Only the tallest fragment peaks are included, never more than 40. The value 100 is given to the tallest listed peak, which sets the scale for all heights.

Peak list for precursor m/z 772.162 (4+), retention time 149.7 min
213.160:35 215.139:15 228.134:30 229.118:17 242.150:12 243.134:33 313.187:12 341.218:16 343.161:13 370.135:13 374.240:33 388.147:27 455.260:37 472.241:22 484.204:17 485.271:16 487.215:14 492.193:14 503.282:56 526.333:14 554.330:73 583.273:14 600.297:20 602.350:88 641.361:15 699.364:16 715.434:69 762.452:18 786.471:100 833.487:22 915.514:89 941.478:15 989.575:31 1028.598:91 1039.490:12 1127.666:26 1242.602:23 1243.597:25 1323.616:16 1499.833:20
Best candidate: VLQNVSTSTDAGSVVQGSDLVLEAIVENLK
Estimated confidence: 90%
Modified residues: none
Chemical formula: C132H225N35O49
Monoisotopic mass: 3084.6190 Da
Bonds covered: 14 of 29
Source protein: Hydroxyacyl-coenzyme A dehydrogenase, mitochondrial (hadh, A0A8C4ENF5)
Protein's organism: Dicentrarchus labrax
Neutral mass: 3084.619 Da
Stretches of unproven order: V1-L2, T7-Q16, G17-L20, N28-K30
Peak identities: 786.47 = y7; 1028.60 = y9; 915.51 = y8; 602.35 = y5; 554.33 = b5; 715.43 = y6; 503.28 = y4; 455.26 = b4; 213.16 = b2; 374.24 = y3; 243.13 = internal-LE; 228.13 = internal-VQ; 388.15 = internal-QGSD; 1127.67 = y10; 1243.60 = b13-H2O iso1; 1242.60 = b13-H2O; 1499.83 = y14; 229.12 = internal-DL; 485.27 = y4-H2O; 341.22 = b3; 641.36 = b6; 215.14 = internal-LE-CO; 526.33 = a5; 343.16 = internal-VEN; 242.15 = internal-LQ

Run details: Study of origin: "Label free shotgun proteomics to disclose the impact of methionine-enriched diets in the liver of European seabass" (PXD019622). The specimen is from Dicentrarchus labrax. Experimental condition: material: liver; time: 85 days of feeding. The protease used was trypsin. Recorded on Q Exactive.